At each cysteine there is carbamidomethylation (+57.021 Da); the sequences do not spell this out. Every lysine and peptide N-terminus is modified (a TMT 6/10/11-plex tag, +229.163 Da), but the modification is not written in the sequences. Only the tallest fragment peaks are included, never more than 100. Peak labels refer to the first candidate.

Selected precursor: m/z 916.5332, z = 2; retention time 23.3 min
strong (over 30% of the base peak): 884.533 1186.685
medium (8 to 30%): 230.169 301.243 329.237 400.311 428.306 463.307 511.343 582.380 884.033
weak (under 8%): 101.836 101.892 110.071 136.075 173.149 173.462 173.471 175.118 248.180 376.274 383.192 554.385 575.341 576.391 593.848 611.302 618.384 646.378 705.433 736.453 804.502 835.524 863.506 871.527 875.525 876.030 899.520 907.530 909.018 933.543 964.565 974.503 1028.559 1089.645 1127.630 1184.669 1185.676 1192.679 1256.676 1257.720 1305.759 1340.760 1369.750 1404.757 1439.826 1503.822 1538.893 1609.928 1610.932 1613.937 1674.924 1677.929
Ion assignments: {"y(1)": 376.274, "y(2)": 463.307, "y(3)": 576.391, "y(4)": 705.433, "y(5)": 804.502, "y(6)": 933.543, "y(9)": 1186.685, "y(9) 2+": 593.848, "y(10)": 1257.720, "y(11)": 1404.757, "y(12)": 1503.822, "b(1)": 329.237, "b(2)": 428.306, "b(3)": 575.341, "b(4)": 646.378, "b(7)": 899.520, "b(8)": 1028.559, "b(9)": 1127.630, "b(10)": 1256.676, "b(11)": 1369.750, "y(11)-CH4SO": 1340.760, "y(12)-CH4SO": 1439.826, "b(3)-CH4SO": 511.343, "b(4)-CH4SO": 582.380, "b(6)-CH4SO": 736.453, "b(7)-CH4SO": 835.524, "b(8)-CH4SO": 964.565, "b(10)-CH4SO": 1192.679, "b(11)-CH4SO": 1305.759, "a(1)": 301.243, "a(2)": 400.311, "a(4)": 618.384, "a(7)": 871.527, "precursor-CH4SO 2+": 884.533, "precursor-H2O 2+": 907.530, "internal PGVE": 383.192, "internal PGVEVE": 611.302, "intact tag": 230.169}
Putative peptide: VVM[+15.9949]APGVEVEISK
Assignment confidence: confident, 99%
Elemental formula: C76[13C]8H144N16[15N]2O24S
Matched intensity: 82%
Backbone bonds with an ion: 10 of 12
Organism: Chaetomium thermophilum

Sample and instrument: Sample: Thermochaetoides thermophila. The sample: strain: CGMCC 3.17990; material: mycelium; medium: CCM medium; time: 3 days growth; temperature: 30, 50 and 55 °C mixed in one TMT set; fraction: 2. The proteins were cleaved with trypsin. Instrument used: Q Exactive Plus. Fragmentation used: HCD.